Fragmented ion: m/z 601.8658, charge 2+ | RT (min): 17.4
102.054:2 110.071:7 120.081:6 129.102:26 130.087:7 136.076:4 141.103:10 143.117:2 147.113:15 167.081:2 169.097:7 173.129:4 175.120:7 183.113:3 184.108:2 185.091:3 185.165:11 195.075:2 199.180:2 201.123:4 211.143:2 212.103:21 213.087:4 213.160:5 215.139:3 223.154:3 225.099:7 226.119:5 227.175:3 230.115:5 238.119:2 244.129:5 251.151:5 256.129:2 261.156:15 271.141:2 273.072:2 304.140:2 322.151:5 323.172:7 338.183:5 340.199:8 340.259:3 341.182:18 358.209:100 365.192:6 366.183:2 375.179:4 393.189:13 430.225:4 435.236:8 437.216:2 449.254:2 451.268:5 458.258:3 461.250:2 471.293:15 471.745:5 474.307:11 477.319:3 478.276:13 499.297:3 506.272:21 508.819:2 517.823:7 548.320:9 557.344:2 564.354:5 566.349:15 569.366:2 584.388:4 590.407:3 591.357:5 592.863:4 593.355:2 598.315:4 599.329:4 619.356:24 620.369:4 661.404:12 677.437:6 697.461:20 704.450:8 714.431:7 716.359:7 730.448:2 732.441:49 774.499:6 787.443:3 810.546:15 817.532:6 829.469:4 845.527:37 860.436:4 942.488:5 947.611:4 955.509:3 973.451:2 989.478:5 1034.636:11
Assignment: APSHILIIPNK (prob. 0.99)
PTMs: none; Elemental formula: C56H95N15O14; Share of listed intensity explained: 78%; Protein: Hit family protein (VC_1897, Q9KQV1); Position in protein: 36-46; Observed mass: 1201.717 Da; Residues the ladder does not order: none
Fragment assignments:
110.071 → H immonium
129.102 → y1-H2O
130.087 → y1-NH3
141.103 → a2
147.113 → y1
167.081 → internal PS-H2O
169.097 → b2
184.108 → internal PN-CO
185.091 → internal PS
199.180 → internal IL-CO
211.143 → internal IP
212.103 → internal PN
223.154 → internal HI-CO
225.099 → internal SH
227.175 → internal IL
238.119 → b3-H2O
244.129 → y2-NH3
251.151 → internal HI
256.129 → b3
261.156 → y2
304.140 → internal PSH-H2O
322.151 → internal PSH
338.183 → internal SHI
340.199 → y3-H2O
340.259 → internal ILI
341.182 → y3-NH3
358.209 → y3
365.192 → a4
375.179 → b4-H2O
393.189 → b4
435.236 → internal PSHI
451.268 → internal SHIL
471.293 → y4
474.307 → y8++
477.319 → internal HILI
478.276 → a5
506.272 → b5
508.819 → y9-H2O++
517.823 → y9++
548.320 → internal PSHIL
557.344 → y10-H2O++
566.349 → y10++
592.863 → prec-H2O++
593.355 → prec-NH3++
619.356 → b6
661.404 → internal PSHILI
697.461 → y6
704.450 → a7
714.431 → b7-H2O
732.441 → b7
810.546 → y7
817.532 → a8
845.527 → b8
947.611 → y8
1034.636 → y9

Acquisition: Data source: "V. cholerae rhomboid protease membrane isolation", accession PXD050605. The sample material stems from Vibrio cholerae O1 biovar El Tor str. N16961. Sample conditions: strain: N16961; material: membrane fraction; fraction: gel band 10. Protease: trypsin. MS instrument: Orbitrap Fusion Lumos.